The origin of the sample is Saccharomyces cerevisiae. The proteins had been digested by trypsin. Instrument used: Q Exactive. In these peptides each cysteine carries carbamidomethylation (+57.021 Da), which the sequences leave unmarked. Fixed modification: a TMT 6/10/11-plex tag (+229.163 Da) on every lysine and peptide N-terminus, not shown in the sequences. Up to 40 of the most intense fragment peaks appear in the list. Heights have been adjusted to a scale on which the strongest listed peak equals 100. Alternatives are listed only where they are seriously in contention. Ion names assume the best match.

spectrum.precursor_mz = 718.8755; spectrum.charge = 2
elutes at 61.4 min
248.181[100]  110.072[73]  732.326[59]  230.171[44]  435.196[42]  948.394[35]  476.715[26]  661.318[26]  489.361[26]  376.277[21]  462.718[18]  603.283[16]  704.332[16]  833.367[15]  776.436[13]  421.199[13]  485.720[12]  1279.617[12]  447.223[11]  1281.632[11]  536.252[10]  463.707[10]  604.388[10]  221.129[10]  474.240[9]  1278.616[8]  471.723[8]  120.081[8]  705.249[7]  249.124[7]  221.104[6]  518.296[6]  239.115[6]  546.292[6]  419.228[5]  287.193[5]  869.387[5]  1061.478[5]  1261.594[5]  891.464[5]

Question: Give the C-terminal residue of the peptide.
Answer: Lysine, symbol K.

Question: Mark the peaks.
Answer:
376.277  y1
489.361  y2
604.388  y3
776.436  y5
891.464  y6
287.193  b1
447.223  b2
546.292  b3
661.318  b4
833.367  b6
948.394  b7
1061.478  b8
419.228  a2
518.296  a3
230.171  cleaved tag

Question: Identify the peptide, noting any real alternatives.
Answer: GCVDGDDIK
ID confidence: 99%
Next best: none

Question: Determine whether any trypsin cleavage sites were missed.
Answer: No missed sites.